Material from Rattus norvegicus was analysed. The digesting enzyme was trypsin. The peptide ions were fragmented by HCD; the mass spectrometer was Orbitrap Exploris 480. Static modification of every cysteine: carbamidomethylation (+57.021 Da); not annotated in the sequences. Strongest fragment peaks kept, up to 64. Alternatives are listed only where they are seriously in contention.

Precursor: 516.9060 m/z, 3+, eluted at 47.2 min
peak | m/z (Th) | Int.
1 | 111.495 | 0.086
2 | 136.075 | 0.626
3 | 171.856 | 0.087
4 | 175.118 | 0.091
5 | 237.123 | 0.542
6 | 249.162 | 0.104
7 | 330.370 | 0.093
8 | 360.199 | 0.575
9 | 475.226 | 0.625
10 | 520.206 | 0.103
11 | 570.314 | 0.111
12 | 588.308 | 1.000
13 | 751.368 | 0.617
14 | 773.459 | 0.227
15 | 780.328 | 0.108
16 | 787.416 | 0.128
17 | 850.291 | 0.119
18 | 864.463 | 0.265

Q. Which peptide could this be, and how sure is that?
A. {"TYGESM[+15.9949]LYLDGQR": "very strong"}

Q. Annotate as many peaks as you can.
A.
136.08 → Y immonium
175.12 → y1+
237.12 → a2+
360.20 → y3+
475.23 → y4+
520.21 → b5-H2O+
588.31 → y5+
751.37 → y6+
780.33 → b7-H2O+
864.46 → y7+

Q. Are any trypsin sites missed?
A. None were missed.